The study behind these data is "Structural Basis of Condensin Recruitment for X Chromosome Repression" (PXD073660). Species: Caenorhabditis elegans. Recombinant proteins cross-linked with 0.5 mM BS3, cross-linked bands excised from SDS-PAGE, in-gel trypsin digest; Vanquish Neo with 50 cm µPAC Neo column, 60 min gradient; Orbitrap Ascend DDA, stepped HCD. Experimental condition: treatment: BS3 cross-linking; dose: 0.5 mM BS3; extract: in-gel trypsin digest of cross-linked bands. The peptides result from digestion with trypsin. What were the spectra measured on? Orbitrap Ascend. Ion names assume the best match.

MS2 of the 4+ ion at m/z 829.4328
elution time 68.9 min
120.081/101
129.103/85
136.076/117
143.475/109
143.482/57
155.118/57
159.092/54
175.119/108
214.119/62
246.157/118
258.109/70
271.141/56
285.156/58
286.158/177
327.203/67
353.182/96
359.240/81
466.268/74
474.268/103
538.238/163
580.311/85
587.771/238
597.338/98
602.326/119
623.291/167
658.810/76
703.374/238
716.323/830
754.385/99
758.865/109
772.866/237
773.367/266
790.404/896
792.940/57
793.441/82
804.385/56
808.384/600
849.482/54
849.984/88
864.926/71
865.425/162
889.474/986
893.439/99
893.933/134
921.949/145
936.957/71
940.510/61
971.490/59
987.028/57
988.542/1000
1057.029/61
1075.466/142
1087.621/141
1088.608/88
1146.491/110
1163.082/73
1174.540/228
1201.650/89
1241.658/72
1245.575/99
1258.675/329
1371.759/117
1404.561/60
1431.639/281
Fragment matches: {"y1": 175.119, "y2": 246.157, "y3": 359.240, "y4": 474.268, "y5": 602.326, "y6": 703.374, "y7": 790.404, "y8": 889.474, "y9": 988.542, "y10": 1087.621, "y11": 1201.650, "y12": 1258.675, "y13": 1371.759, "y16 2+": 792.940, "y17 2+": 849.482, "y12-NH3": 1241.658, "int. NV": 214.119, "int. EQ": 258.109, "int. GNV": 271.141, "int. LGN": 285.156, "int. LGGV": 327.203, "imm(F)": 120.081, "y16 2+ M+1": 793.441, "y17 2+ M+1": 849.984}
Putative IDs:
- MK[+27.9949]PGC[+57.0215]EQFAVAADIALGGVLGNVVVSTQDIAR, probability 35%